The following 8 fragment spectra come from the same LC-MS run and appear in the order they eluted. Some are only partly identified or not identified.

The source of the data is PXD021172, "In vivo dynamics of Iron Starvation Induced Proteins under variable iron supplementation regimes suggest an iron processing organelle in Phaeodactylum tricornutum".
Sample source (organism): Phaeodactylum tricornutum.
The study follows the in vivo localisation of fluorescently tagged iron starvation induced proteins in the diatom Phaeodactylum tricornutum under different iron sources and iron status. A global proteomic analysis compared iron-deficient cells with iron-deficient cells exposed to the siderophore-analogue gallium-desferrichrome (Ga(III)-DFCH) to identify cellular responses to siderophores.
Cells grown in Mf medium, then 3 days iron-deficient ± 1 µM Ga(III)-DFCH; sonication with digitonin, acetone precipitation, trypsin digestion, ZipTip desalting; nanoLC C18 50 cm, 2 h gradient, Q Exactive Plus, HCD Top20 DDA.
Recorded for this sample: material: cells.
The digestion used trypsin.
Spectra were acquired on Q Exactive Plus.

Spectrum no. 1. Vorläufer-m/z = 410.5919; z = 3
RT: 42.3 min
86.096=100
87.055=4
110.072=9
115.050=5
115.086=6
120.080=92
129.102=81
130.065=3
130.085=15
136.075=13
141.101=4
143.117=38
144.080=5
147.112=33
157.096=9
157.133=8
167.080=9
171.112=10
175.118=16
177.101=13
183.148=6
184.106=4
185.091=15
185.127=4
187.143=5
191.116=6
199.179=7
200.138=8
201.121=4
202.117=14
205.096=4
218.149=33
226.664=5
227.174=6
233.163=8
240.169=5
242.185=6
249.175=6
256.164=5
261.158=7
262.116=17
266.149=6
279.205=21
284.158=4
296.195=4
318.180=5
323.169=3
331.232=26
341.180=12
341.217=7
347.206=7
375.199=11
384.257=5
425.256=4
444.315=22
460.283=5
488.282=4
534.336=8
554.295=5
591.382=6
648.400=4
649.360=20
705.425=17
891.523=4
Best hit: LKPSVGGFLLAK
Conf.: confident, 99%
Theoretical neutral mass: 1228.7543 Da | Bond coverage: 9 of 11 | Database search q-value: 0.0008 | Peptide ends: one end was not made by the enzyme | Stretches of unproven order: L1-K2, S4-V5
Peak labels:
147.11  y1
218.15  y2
331.23  y3
444.32  y4
591.38  y5
296.20  y5^2+
648.40  y6
705.43  y7
891.52  y9
242.19  b2
129.10  y1-H2O
130.09  y1-NH3
200.14  y2-H2O
201.12  y2-NH3
87.06  GG-CO internal
115.05  GG internal
157.10  VG internal
157.13  LA-CO internal
167.08  PS-H2O internal
177.10  GF-CO internal
185.09  PS internal
185.13  LA internal
199.18  LL-CO internal
205.10  GF internal
227.17  LL internal
233.16  FL-CO internal
261.16  FL internal
262.12  GGF internal
266.15  PSV-H2O internal
284.16  PSV internal
318.18  GFL internal
341.18  PSVG internal
375.20  GGFL internal
86.10  Imm-L/I
120.08  Imm-F

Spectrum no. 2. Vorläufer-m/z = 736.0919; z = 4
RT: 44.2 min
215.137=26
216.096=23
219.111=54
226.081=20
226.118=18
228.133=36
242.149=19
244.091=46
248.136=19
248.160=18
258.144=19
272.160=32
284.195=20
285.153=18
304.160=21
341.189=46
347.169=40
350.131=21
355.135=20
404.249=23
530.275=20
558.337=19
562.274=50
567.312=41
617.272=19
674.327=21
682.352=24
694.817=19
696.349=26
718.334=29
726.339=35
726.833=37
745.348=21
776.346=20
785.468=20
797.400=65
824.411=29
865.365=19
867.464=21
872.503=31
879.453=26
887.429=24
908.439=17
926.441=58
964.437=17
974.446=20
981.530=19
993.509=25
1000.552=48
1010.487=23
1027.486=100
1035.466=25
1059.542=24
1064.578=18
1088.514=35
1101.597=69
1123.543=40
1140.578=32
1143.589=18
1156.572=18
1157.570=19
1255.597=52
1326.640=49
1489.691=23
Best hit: FAQDTGKEM[+15.9949]ALNEYADLTETEYKEK via the M+1 peak
Conf.: fairly confident, 95%
Theoretical neutral mass: 2939.3382 Da | Bond coverage: 12 of 24 | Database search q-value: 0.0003 | Stretches of unproven order: F1-A2, D4-E13, K23-K25
Peak labels:
404.25  y3
567.31  y4
696.35  y5
797.40  y6
926.44  y7
1027.49  y8
1140.58  y9
1255.60  y10
1326.64  y11
1489.69  y12
745.35  y12^2+
219.11  b2
347.17  b3
258.14  y2-H2O
908.44  y7-H2O
1123.54  y9-NH3
562.27  y9-NH3^2+
215.14  LT internal
216.10  QD-CO internal
228.13  LN internal
244.09  QD internal
350.13  YAD internal

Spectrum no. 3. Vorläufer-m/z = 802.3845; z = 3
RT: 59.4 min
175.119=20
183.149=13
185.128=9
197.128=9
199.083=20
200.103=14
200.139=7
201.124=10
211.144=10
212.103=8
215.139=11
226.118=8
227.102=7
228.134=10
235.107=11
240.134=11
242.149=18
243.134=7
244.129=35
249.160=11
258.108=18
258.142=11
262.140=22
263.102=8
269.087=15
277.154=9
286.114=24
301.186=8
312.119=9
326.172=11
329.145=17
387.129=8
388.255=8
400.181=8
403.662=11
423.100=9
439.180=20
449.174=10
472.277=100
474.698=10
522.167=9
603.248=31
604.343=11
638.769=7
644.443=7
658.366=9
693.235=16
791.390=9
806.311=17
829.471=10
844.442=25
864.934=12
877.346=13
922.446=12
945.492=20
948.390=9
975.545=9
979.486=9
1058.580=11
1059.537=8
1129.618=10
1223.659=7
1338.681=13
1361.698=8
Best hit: [+57.0215]-NNYLDFGWDTFSEDKKLQK
Conf.: leaning, 70%
Peak labels:
388.26  y3
644.44  y5
975.55  y8
1223.66  y10
1338.68  y11
791.39  y13^2+
864.93  y14^2+
922.45  y15^2+
286.11  b2
449.17  b3
258.14  y2-NH3
269.09  b2-NH3

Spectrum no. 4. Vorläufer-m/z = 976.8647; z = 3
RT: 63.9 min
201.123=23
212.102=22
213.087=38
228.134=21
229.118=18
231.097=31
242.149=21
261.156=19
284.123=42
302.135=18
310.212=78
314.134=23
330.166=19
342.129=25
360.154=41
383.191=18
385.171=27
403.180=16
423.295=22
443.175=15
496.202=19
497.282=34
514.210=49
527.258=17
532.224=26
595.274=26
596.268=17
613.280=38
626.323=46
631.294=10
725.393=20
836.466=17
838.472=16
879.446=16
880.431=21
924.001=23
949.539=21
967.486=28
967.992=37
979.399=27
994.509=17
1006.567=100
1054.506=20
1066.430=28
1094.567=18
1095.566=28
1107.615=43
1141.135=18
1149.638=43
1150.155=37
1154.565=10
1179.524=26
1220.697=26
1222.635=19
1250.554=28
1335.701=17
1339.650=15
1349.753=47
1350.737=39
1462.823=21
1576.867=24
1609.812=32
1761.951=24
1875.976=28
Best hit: ATETEVPVIINGQNIELTPALVEHVNK
Conf.: confident, 99%
Theoretical neutral mass: 2927.5604 Da | Bond coverage: 17 of 26 | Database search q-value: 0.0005 | Peptide ends: one end was not made by the enzyme | Stretches of unproven order: A1-E3, P7-I10, G12-Q13, P19-A20, H24-V25, N26-K27
Peak labels:
261.16  y2
497.28  y4
626.32  y5
725.39  y6
838.47  y7
1006.57  y9
1107.62  y10
1220.70  y11
1349.75  y12
1462.82  y13
1576.87  y14
1761.95  y16
1875.98  y17
1149.64  y21^2+
302.14  b3
403.18  b4
532.22  b5
631.29  b6
1141.14  y21-NH3^2+
284.12  b3-H2O
385.17  b4-H2O
514.21  b5-H2O
613.28  b6-H2O
201.12  EV-CO internal
213.09  TE-H2O internal
228.13  IN internal
229.12  EV internal
231.10  TE internal
310.21  PVI internal
330.17  TEV internal
423.30  PVII internal

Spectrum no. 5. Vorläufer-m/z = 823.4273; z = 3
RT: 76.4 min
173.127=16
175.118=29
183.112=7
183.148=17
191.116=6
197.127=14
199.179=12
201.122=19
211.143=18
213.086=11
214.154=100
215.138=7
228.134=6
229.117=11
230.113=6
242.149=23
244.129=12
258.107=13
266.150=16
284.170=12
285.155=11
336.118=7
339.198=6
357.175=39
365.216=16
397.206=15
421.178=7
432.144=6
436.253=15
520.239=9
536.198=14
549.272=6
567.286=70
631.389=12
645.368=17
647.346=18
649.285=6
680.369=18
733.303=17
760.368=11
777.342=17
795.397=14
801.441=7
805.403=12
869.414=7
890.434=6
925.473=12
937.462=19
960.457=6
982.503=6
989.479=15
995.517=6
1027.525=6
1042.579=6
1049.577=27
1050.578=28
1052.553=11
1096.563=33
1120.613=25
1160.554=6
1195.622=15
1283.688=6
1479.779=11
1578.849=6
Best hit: [+57.0215]-AIDYGAEIVNGLVTSIDIPADHK
Conf.: leaning, 75%
Peak labels:
284.17  y2
567.29  y5
680.37  y6
795.40  y7
995.52  y9
1096.56  y10
1195.62  y11
1479.78  y14
1578.85  y15
242.15  b2
357.18  b3
520.24  b4
777.34  b7
890.43  b8
989.48  b9
1160.55  b11
549.27  y5-H2O
214.15  a2
173.13  VT-CO internal
183.11  VT-H2O internal
183.15  IP-CO internal
201.12  VT internal
211.14  IP internal
229.12  ID internal
258.11  GAE internal
285.16  NGL internal
336.12  DYG internal
397.21  DIPA internal
421.18  PADH internal

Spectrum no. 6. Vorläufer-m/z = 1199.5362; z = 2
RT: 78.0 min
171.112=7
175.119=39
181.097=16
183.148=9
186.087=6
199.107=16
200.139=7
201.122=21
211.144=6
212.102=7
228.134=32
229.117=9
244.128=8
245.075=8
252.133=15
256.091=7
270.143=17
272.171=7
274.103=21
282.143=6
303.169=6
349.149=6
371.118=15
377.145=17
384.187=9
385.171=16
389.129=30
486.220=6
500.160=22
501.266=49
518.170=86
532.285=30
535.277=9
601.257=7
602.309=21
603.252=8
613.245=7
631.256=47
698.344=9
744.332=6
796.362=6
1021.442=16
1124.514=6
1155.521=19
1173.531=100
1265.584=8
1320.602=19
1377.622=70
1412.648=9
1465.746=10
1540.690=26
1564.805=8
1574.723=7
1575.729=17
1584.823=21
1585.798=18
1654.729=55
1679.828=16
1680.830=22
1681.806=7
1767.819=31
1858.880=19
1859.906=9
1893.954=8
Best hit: [+57.0215]-DTDEIINYGFPC[+57.0215]FAYSTTAR
Conf.: doubtful, 35%
Close rivals: D[+57.0215]TDEIINYGFPC[+57.0215]FAYSTTAR [doubtful, 35%]
Peak labels (top candidate):
175.12  y1
535.28  y5
698.34  y6
1173.53  y10
1320.60  y11
1377.62  y12
1540.69  y13
1654.73  y14
1767.82  y15
274.10  b2
389.13  b3
518.17  b4
631.26  b5
744.33  b6
1021.44  b8
1155.52  y10-H2O
256.09  b2-H2O
371.12  b3-H2O
500.16  b4-H2O
613.25  b5-H2O
200.14  IN-CO internal
228.13  IN internal
245.08  DE internal

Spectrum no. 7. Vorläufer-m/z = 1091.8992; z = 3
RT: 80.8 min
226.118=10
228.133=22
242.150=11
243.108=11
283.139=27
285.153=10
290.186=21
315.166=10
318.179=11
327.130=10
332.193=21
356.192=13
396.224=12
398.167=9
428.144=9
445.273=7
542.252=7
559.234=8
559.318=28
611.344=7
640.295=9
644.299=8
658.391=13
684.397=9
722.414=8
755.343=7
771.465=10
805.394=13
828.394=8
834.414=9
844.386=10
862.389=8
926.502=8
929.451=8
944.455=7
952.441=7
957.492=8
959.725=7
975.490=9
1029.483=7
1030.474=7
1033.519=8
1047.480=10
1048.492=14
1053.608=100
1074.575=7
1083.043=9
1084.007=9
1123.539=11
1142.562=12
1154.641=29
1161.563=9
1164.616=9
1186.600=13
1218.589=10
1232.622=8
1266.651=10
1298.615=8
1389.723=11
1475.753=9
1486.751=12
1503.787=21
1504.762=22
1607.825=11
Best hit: unassigned

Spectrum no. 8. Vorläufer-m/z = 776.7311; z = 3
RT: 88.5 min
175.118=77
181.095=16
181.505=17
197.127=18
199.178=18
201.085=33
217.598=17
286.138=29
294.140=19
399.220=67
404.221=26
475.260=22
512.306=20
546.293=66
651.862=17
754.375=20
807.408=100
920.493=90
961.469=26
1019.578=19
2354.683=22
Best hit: TGLTM[+15.9949]SGPTVFAEVLNFAAASAR via the M+1 peak
Conf.: fairly confident, 85%
Theoretical neutral mass: 2326.1627 Da | Bond coverage: 8 of 22 | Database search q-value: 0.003 | Stretches of unproven order: T1-V10, F11-E13, N16-F17, A20-A22
Peak labels:
175.12  y1
404.22  y4
475.26  y5
546.29  y6
807.41  y8
920.49  y9
1019.58  y10
961.47  b10
201.09  AE internal